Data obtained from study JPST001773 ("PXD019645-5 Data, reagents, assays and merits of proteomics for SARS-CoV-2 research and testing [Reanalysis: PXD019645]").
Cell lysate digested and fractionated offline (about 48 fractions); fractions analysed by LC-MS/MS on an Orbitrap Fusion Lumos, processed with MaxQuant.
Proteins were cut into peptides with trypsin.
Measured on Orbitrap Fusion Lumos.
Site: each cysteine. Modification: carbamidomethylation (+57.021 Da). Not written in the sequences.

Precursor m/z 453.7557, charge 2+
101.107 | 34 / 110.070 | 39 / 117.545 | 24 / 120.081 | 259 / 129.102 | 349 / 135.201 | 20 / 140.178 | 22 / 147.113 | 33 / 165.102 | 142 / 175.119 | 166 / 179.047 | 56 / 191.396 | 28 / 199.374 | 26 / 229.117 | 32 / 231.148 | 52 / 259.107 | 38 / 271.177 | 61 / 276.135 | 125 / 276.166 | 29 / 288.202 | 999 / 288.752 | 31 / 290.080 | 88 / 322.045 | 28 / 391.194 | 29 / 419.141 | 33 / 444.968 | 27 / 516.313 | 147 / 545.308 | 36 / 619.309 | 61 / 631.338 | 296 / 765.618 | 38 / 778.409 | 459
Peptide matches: {"KFDIDIR": 0.99}
Calculated monoisotopic mass: 905.4971 Da; Mass error: -0.2 ppm; Precursor neutral mass: 905.497 Da; Residues whose order the peaks leave open: I4-D5
Identified fragments:
m/z 175.12: y1 +R
m/z 288.20: y2 +I
m/z 516.31: y4 +ID
m/z 631.34: y5 +D
m/z 778.41: y6 +F
m/z 391.19: b3 +KFD
m/z 619.31: b5 +ID
m/z 271.18: y2-NH3
m/z 101.11: a1
m/z 229.12: internal-DI
m/z 120.08: F immonium